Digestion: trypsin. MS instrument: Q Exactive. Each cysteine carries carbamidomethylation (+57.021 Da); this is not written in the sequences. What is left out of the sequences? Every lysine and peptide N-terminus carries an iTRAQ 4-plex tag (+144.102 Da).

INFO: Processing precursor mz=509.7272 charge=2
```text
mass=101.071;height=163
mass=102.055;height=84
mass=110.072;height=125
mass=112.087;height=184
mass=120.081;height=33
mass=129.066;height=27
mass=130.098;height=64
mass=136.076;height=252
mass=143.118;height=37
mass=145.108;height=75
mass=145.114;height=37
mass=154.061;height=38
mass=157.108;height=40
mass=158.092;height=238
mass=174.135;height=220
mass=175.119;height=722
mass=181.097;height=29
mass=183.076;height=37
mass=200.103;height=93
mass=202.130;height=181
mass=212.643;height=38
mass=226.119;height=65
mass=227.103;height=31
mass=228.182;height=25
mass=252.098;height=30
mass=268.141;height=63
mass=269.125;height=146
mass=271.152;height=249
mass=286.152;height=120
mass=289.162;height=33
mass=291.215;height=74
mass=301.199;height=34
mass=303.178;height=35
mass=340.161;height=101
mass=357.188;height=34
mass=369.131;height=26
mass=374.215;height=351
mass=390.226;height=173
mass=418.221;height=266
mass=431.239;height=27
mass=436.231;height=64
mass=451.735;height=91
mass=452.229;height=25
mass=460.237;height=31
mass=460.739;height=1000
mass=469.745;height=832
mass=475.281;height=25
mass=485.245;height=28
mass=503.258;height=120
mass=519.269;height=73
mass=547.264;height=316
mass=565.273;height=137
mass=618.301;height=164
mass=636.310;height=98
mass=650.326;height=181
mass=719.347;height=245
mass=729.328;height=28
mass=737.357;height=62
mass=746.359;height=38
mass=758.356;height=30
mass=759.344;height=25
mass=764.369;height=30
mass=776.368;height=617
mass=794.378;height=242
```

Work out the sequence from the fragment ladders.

The precursor ion at m/z 509.7272 carries charge 2+, so its neutral mass is 1017.440 Da.

From a start of water plus a proton (19.018), the y ions read from the C-terminal end:
y1 175.119: +156.101 = R
y2 303.178: +128.059 = Q
y3 374.215: +71.037 = A
y4 503.258: +129.043 = E
y5 650.326: +147.068 = F
Remaining mass between the last y ion and MH+: 368.12 = residues not identified by this step

b series (read from the N-terminus; start 1.007, a proton):
b1 202.130: +201.123 = G with the terminal +144.10
b2 369.131: +167.001 = S(+79.97)

Answer: the peptide is GS(+79.97)FEAQR, with calculated mass 1017.440 Da.

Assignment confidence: almost certain, 99%
Fragment matches:
460.74: prec-H3PO4²⁺
175.12: y1
374.22: y3
547.26: b4-H3PO4
418.22: b3-H3PO4
271.15: b2-H3PO4
719.35: y6-H3PO4
158.09: y1-NH3
174.14: a1
112.09: Imm-R-NH3
202.13: b1
650.33: y5
618.30: b5-H3PO4
101.07: Imm-Q
503.26: y4
286.15: y2-NH3
200.10: int(AQ)
102.06: Imm-E
145.11: whole tag
157.11: y1-H2O
746.36: b6-H3PO4
303.18: y2
357.19: y3-NH3
120.08: Imm-F
485.25: y4-H2O
369.13: b2